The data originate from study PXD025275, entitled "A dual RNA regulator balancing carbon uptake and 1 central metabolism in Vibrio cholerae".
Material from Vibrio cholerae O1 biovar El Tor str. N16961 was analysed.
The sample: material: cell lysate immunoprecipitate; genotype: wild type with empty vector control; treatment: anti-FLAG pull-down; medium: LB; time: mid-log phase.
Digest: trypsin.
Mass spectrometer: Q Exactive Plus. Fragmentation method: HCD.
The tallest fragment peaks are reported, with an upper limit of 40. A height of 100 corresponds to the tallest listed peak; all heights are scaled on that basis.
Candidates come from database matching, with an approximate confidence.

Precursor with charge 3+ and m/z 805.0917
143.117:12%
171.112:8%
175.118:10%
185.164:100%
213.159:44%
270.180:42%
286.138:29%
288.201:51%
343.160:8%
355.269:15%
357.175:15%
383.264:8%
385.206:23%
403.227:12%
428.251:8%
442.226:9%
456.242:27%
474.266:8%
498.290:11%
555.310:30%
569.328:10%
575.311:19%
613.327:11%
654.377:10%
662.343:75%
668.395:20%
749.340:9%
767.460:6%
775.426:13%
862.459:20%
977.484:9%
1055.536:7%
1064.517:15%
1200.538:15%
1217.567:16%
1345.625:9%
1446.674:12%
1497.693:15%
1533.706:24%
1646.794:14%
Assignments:
| m/z | ion |
|---|---|
| 175.118 | y1 |
| 288.201 | y2 |
| 403.227 | y3 |
| 474.266 | y4 |
| 575.311 | y5 |
| 662.343 | y6 |
| 775.426 | y7 |
| 862.459 | y8 |
| 977.484 | y9 |
| 1064.517 | y10 |
| 1217.567 | y11 |
| 1345.625 | y12 |
| 1446.674 | y13 |
| 1533.706 | y14 |
| 1646.794 | y15 |
| 213.159 | b2 |
| 270.180 | b3 |
| 383.264 | b4 |
| 498.290 | b5 |
| 569.328 | b6 |
| 668.395 | b7 |
| 767.460 | b8 |
| 1200.538 | y11-NH3 |
| 185.164 | a2 |
| 355.269 | a4 |
| 143.117 | internal GI-CO |
| 171.112 | internal GI |
| 286.138 | internal GID |
| 357.175 | internal GIDA |
| 385.206 | internal VGID |
Putative peptide: IVGIDAVVLSTQH[+15.9949]SDSISTADLR
Estimated confidence: high
Modified residues: oxidation on H13 | Monoisotopic mass: 2412.2496 Da | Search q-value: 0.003 | Protein: S-adenosylmethionine synthase (metK, Q9KUP3) | Location: 179-201 | Taxon: Vibrio cholerae | Order not fixed by the main ion series: I1-V2